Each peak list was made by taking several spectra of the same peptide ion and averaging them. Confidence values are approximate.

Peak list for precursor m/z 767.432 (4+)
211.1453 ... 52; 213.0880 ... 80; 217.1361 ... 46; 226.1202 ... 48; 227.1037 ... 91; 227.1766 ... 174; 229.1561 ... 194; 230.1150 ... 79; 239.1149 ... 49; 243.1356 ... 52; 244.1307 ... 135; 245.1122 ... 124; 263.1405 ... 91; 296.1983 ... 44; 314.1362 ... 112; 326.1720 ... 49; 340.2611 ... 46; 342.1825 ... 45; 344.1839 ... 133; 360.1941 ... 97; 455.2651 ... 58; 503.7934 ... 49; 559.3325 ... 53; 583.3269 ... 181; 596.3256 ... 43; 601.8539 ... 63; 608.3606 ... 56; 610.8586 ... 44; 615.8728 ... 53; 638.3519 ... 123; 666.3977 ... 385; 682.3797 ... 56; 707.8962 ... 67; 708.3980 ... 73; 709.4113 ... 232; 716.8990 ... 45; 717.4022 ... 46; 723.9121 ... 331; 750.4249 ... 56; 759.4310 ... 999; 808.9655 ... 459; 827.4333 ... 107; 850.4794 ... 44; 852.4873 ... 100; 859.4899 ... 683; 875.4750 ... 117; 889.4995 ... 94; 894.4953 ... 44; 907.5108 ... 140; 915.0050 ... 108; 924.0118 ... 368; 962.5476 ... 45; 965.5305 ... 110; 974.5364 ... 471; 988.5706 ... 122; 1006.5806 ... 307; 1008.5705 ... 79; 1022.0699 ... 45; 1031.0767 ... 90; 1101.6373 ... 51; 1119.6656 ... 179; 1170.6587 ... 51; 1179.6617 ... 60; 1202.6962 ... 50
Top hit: ILLMHTPTVLTETVADTLMALVLSTARR (confident)
Molecular formula: C135H236N36O40S2
Calculated monoisotopic mass: 3065.6981 Da
Intensity explained: 72%
Bond coverage: 15 of 27
Source protein: Glyoxylate/hydroxypyruvate reductase B (ghrB, P37666)
Protein positions: 90-117
Residues the ladder does not order: M4-H5, P7-T8, M19-R28
Fragment assignments:
- 227.1766: b2
- 239.1149: internal-HT
- 326.1720: internal-LTE-H2O
- 340.2611: b3
- 344.1839: internal-LTE
- 503.7934: b9^2
- 559.3325: y10^2
- 601.8539: b11-H2O^2
- 608.3606: b5
- 610.8586: b11^2
- 615.8728: y11^2
- 666.3977: y12^2
- 709.4113: b6
- 716.8990: b13-H2O^2
- 717.4022: b13-H2O^2+i
- 723.9121: y13^2
- 750.4249: y14-H2O^2
- 759.4310: y14^2
- 808.9655: y15^2
- 850.4794: y16-H2O^2
- 859.4899: y16^2
- 889.4995: b8-H2O
- 907.5108: b8
- 915.0050: y17-H2O^2
- 924.0118: y17^2
- 965.5305: y18-H2O^2
- 974.5364: y18^2
- 988.5706: b9-H2O
- 1006.5806: b9
- 1022.0699: y19-H2O^2
- 1031.0767: y19^2
- 1119.6656: b10
- 1170.6587: y22-H2O^2
- 1179.6617: y22^2
- 1202.6962: b11-H2O

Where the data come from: This one is from Escherichia coli. Frag. method: HCD.